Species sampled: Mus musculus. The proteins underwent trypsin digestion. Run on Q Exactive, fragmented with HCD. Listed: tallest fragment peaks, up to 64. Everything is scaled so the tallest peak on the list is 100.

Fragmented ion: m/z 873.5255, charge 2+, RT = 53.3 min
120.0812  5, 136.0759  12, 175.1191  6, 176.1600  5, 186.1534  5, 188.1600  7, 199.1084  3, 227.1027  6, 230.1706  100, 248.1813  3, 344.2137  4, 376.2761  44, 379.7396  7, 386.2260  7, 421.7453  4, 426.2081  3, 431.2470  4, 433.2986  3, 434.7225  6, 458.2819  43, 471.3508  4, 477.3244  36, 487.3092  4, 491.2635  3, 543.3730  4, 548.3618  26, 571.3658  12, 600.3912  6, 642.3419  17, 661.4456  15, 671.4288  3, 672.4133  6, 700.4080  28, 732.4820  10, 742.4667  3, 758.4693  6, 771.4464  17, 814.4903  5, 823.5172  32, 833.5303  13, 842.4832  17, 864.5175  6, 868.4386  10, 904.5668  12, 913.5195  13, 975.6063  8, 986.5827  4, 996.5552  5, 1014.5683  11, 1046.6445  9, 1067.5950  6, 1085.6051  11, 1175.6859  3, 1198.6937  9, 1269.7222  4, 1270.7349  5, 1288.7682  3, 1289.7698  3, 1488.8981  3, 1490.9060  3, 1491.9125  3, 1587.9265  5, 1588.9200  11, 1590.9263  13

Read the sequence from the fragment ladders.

Given a precursor m/z of 873.5255 and a charge of 2+, the neutral mass equals 1745.036 Da.

y ladder (C-terminus first), start = water + proton (19.018):
y1 376.2761: +357.2583 = K(+229.16)
y2 477.3244: +101.0483 = T
y3 548.3618: +71.0374 = A
y4 661.4456: +113.0838 = L/I
y5 732.4820: +71.0364 = A
y6 833.5303: +101.0483 = T
y7 904.5668: +71.0365 = A
y8 975.6063: +71.0395 = A
y9 1046.6445: +71.0382 = A
y10 1175.6859: +129.0414 = E
y11 1288.7682: +113.0823 = L/I
Mass difference, last y ion to MH+: 457.28 = tentatively D + L/I, or E + V, or M + P, after taking off the terminal +229.16, order unknown

Starting from a proton (1.007), the b series reads from the N-terminus:
b ion 458.2819: +457.2746 = tentatively D + L/I, or E + V, or M + P, after taking off the terminal +229.16, order unknown
b ion 571.3658: +113.0839 = L/I
b ion 700.4080: +129.0422 = E
b ion 771.4464: +71.0384 = A
b ion 842.4832: +71.0368 = A
b ion 913.5195: +71.0363 = A
b ion 1014.5683: +101.0488 = T
b ion 1085.6051: +71.0368 = A
b ion 1198.6937: +113.0886 = L/I
b ion 1269.7222: +71.0285 = A
MH+ - H2O - last b ion: 458.31 = tentatively K(+229.16) + T, order unknown

That gives [gap 457.2746]LEAAATALATK(+229.16); these steps do not settle the rest. Mass does not tell L from I, so L stands for either.

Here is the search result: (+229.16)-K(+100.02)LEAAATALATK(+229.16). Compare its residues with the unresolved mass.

Gap 457.2746 -> (+229.16)-K(+100.02) (457.274)
Its calculated mass is 1745.034 Da, and the precursor gives 1745.036.

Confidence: 0.90
Explained peaks:
| m/z | ion |
|---|---|
| 230.1706 | tag ion |
| 376.2761 | y1 |
| 458.2819 | b1 |
| 477.3244 | y2 |
| 543.3730 | a2 |
| 548.3618 | y3 |
| 571.3658 | b2 |
| 661.4456 | y4 |
| 672.4133 | a3 |
| 700.4080 | b3 |
| 732.4820 | y5 |
| 771.4464 | b4 |
| 814.4903 | a5 |
| 833.5303 | y6 |
| 842.4832 | b5 |
| 864.5175 | precursor-H2O^2 |
| 904.5668 | y7 |
| 913.5195 | b6 |
| 975.6063 | y8 |
| 996.5552 | b7-H2O |
| 1014.5683 | b7 |
| 1046.6445 | y9 |
| 1067.5950 | b8-H2O |
| 1085.6051 | b8 |
| 1175.6859 | y10 |
| 1198.6937 | b9 |
| 1269.7222 | b10 |
| 1270.7349 | b10 13C |
| 1288.7682 | y11 |
| 1289.7698 | y11 13C |